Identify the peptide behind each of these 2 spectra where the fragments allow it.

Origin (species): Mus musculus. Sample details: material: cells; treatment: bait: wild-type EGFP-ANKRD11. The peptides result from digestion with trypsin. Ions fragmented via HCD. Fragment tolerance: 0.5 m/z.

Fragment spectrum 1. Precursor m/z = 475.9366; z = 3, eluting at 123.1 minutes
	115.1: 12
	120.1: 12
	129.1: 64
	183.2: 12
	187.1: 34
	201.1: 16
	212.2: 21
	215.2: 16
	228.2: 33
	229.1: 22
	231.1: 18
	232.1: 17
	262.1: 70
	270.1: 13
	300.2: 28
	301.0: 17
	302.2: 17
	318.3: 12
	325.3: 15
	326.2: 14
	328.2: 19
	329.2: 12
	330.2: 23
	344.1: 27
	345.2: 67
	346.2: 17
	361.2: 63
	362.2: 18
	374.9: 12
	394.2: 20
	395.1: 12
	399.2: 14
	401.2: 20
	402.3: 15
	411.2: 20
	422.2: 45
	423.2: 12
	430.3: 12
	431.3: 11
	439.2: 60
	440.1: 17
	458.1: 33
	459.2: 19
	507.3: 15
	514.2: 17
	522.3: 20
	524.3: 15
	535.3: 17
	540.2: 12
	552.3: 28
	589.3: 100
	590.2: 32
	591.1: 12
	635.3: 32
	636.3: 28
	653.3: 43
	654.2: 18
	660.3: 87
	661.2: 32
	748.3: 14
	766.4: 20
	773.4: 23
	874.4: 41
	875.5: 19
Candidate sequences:
1) GGPNIITLADIVKD (prob. 0.99)
Precursor mass error: +0.3 ppm
Explained intensity: 51%
Peptide ends: one end was not made by the enzyme
Labelled peaks:
212.2,b3
262.1,y2
318.3,b7-H2O++
344.1,y3-NH3
361.2,y3
362.2,y3 isotope
374.9,b8-H2O++
411.2,a5
422.2,b5-NH3
423.2,b5-NH3 isotope
439.2,b5
440.1,b5 isotope
535.3,b6-NH3
552.3,b6
589.3,y5
590.2,y5 isotope
653.3,b7
654.2,b7 isotope
660.3,y6
661.2,y6 isotope
766.4,b8
773.4,y7
874.4,y8
875.5,y8 isotope

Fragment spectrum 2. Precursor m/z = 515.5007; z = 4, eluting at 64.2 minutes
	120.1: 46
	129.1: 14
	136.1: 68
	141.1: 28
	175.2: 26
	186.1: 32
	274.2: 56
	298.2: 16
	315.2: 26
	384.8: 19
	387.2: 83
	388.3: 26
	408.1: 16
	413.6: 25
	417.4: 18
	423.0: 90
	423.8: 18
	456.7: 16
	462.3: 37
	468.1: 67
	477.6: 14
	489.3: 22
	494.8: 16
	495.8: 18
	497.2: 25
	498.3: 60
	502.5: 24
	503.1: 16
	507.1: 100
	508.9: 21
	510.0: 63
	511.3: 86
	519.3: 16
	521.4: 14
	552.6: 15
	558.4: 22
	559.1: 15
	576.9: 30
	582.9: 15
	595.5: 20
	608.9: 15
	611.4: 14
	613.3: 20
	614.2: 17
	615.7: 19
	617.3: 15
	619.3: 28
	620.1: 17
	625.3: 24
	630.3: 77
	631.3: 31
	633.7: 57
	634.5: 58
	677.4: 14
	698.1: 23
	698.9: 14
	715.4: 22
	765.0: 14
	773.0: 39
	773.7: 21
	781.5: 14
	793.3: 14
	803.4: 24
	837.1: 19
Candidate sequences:
1) K(cam)EPFFHGHDNYDQLVR (prob. 0.60)
2) (cam)-KEPFFHGHDNYDQLVR (prob. 0.25)
3) KE(cam)PFFHGHDNYDQLVR (prob. 0.05)
Too few site-determining ions to place the modification firmly.
Labelled peaks for the first candidate:
120.1,Imm-F
136.1,Imm-Y
175.2,y1
274.2,y2
298.2,b2-NH3
315.2,b2
387.2,y3
388.3,y3 isotope
423.0,b10+++
511.3,precursor-H2O++++
519.3,b8++
576.9,b9++
608.9,y10++
613.3,y5-NH3
630.3,y5
631.3,y5 isotope
633.7,b10++
677.4,y11++
715.4,b11++
773.0,b12++
793.3,y6
837.1,b13++